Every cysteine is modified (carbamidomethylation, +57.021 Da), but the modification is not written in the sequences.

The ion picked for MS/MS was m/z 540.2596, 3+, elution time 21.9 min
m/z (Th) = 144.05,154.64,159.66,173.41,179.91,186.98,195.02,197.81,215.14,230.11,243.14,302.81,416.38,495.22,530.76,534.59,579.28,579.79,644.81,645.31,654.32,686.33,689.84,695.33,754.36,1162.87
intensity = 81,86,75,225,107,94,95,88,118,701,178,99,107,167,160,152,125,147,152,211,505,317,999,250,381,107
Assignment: LDHEPNRTPPMTPN (confidence 90%)
PTMs: none; Calculated mass: 1617.7569 Da; Error: +0.0 ppm; Share of listed intensity explained: 36%; Bond coverage: 5 of 13; Species: Ferrimicrobium acidiphilum; Measured neutral mass: 1617.757 Da; Cleavage: one end was not made by the enzyme; Residues whose order the peaks leave open: L1-E4, P5-P9, P13-N14
What each peak is:
230.11: y2
495.22: b4
530.76: b9 2+
579.28: b10 2+
644.81: b11 2+
695.33: b12 2+
686.33: b12-H2O 2+
645.31: b11 2+ isotope

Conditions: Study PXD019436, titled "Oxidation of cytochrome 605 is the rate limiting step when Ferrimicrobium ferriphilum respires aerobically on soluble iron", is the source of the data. Taxon: Ferrimicrobium acidiphilum DSM 19497. Sample details: strain: DSM 19497; material: cells. Peptides were produced with trypsin as the protease. Spectra were recorded on Orbitrap Fusion using HCD fragmentation.